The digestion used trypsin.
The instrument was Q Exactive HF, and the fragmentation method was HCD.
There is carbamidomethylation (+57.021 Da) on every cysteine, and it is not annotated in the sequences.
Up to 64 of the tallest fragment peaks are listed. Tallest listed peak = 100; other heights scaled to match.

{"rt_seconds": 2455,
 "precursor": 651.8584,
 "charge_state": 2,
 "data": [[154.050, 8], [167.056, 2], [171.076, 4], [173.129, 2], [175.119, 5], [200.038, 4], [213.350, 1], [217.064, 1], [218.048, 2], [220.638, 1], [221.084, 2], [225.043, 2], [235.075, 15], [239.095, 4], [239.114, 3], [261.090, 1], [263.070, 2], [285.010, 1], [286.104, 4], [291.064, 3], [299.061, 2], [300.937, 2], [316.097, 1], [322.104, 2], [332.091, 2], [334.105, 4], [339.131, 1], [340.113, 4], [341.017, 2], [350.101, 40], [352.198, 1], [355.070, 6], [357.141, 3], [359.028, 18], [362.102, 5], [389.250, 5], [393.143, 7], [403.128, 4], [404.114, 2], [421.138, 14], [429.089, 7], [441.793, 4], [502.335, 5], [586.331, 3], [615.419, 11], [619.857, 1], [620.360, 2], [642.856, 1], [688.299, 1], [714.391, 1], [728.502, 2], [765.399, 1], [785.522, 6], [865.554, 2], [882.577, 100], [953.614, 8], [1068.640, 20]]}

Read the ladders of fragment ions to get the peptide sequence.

Precursor at m/z 651.8584 and 2+, hence neutral mass 1301.702 Da.

y ions in order from the C-terminus, measured from water plus a proton (19.018):
y1 175.119: +156.101 = R
y ion 389.250: +214.131 = perhaps L/I + T (order unknown)
y ion 502.335: +113.085 = L/I
y ion 615.419: +113.084 = L/I
y ion 728.502: +113.083 = L/I
y ion 785.522: +57.020 = G
y ion 882.577: +97.055 = P
y ion 953.614: +71.037 = A
y ion 1068.640: +115.026 = D
Subtract the last y ion from the whole peptide (MH+): 234.07 = perhaps M(+15.99) + S (order unknown)

b fragments, read from the N-terminus, starting with one proton (1.007):
b2 235.075: +234.068 = perhaps M(+15.99) + S (order unknown)
b3 350.101: +115.026 = D
b4 421.138: +71.037 = A
b ion 688.299: +267.161 = a gap, not read here

Result: [234.068 Da]DAPGLLL[214.131 Da]R, incomplete where a mass is shown. L stands for leucine or isoleucine, which have the same mass.

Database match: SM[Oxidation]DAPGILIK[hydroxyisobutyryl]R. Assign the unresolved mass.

234.068 Da is SM[Oxidation], whose residues add up to 234.067.
214.131 Da is K[hydroxyisobutyryl], whose residues add up to 214.132.
Calculated mass 1301.701 Da; observed 1301.702 Da.

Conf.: probable, 90%
Identified fragments:
171.076 b2-CH4SO+
175.119 y1+
217.064 b2-H2O+
235.075 b2+
263.070 internal M[Oxidation]D
286.104 b3-CH4SO+
322.104 a3+
332.091 b3-H2O+
334.105 internal M[Oxidation]DA
350.101 b3+
357.141 b4-CH4SO+
389.250 y2+
393.143 a4+
403.128 b4-H2O+
421.138 b4+
441.793 y7++
502.335 y3+
615.419 y4+
619.857 precursor-CH4SO++
620.360 precursor-CH4SO++ iso1
642.856 precursor-H2O++
688.299 b7+
728.502 y5+
785.522 y6+
865.554 y7-NH3+
882.577 y7+
953.614 y8+
1068.640 y9+